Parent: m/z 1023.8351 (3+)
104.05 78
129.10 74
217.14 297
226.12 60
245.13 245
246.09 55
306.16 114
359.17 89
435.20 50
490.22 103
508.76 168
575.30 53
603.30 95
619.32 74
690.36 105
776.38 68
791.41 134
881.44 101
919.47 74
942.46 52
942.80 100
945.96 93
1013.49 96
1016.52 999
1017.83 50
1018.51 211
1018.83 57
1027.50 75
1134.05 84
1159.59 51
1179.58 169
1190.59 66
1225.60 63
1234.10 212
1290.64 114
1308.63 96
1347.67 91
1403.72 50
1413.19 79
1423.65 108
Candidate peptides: {"MLMNLSINKNMIDKDEYPQTAAIEMR": "75%", "MLMNISINKNMIDKDEYPQTAAIEMR": "20%"}
Leucine and isoleucine cannot be told apart here.
Observed mass: 3068.483 Da
Explained peaks for the first candidate: 104.05 (immonium M) | 217.14 (a2) | 226.12 (PQ internal) | 245.13 (b2) | 246.09 (MN internal) | 306.16 (y2) | 359.17 (LMN internal) | 435.20 (y3) | 490.22 (b4) | 508.76 (y9 2+) | 575.30 (a5) | 603.30 (b5) | 619.32 (y5) | 690.36 (y6) | 776.38 (y13 2+) | 791.41 (y7) | 881.44 (b15 2+) | 919.47 (y8) | 942.46 (y24 3+) | 942.80 (y24 3+ iso1) | 945.96 (b16 2+) | 1016.52 (y9) | 1017.83 (parent-H2O 3+) | 1027.50 (b17 2+) | 1134.05 (y19 2+) | 1159.59 (b10) | 1179.58 (y10) | 1234.10 (y21 2+) | 1290.64 (b11) | 1308.63 (y11) | 1347.67 (y23 2+) | 1403.72 (b12) | 1413.19 (y24 2+) | 1423.65 (y12)

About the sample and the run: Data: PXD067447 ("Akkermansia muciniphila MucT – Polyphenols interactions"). Sample species: Akkermansia muciniphila ATCC BAA-835. Sample conditions: strain: MucT (ATCC BAA-835); material: cells; medium: basal medium; treatment: vehicle control; time: 21 h. The protein sample was treated with trypsin for digestion. Spectra were recorded on Orbitrap Exploris 480 using HCD fragmentation.